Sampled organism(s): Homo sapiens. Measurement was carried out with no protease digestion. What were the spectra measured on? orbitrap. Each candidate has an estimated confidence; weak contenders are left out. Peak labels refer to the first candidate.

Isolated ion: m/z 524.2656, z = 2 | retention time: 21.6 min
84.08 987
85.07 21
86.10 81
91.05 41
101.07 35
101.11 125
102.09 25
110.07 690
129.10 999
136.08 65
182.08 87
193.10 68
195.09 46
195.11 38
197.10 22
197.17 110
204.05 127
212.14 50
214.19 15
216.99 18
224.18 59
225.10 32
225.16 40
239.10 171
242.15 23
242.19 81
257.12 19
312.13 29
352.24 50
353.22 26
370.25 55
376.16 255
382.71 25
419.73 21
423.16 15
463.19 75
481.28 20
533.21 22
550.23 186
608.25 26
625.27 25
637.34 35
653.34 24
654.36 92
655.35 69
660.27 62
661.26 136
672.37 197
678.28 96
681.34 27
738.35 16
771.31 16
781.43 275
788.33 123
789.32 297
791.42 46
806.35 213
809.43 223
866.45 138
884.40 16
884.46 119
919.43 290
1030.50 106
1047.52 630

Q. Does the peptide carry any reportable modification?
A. No.

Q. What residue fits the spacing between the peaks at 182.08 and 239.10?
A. Gap of 57.02 observed, consistent with residue mass 57.02 for glycine (G).

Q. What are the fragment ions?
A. K-NH3 immonium at 84.08, L/I immonium at 86.10, Q immonium at 101.07, a1 at 101.11, H immonium at 110.07, Y immonium at 136.08, y1 at 182.08, internal HG at 195.09, internal SH-CO at 197.10, a2 at 214.19, b2-H2O at 224.18, internal SH at 225.10, b2-NH3 at 225.16, y2 at 239.10, internal LQ at 242.15, b2 at 242.19, internal QQ at 257.12, internal SSH at 312.13, b3-H2O at 352.24, b3-NH3 at 353.22, y3 at 376.16, y4 at 463.19, b4-NH3 at 481.28, y5 at 550.23, b6-H2O at 654.36, b6-NH3 at 655.35, y6-H2O at 660.27, y6-NH3 at 661.26, b6 at 672.37, y6 at 678.28, a7 at 781.43, y7-H2O at 788.33, y7-NH3 at 789.32, b7-H2O at 791.42, y7 at 806.35, b7 at 809.43, b8 at 866.45, y8 at 919.43, p at 1047.52

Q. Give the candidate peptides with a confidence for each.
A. KLQQSSHGY
Chance of being right: 99%

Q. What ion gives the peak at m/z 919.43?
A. The annotation at m/z 919.43 is y8, which stands for the last 8 residues (LQQSSHGY), charge 1+.

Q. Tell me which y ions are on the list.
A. y1, y2, y3, y4, y5, y6, y7 and y8.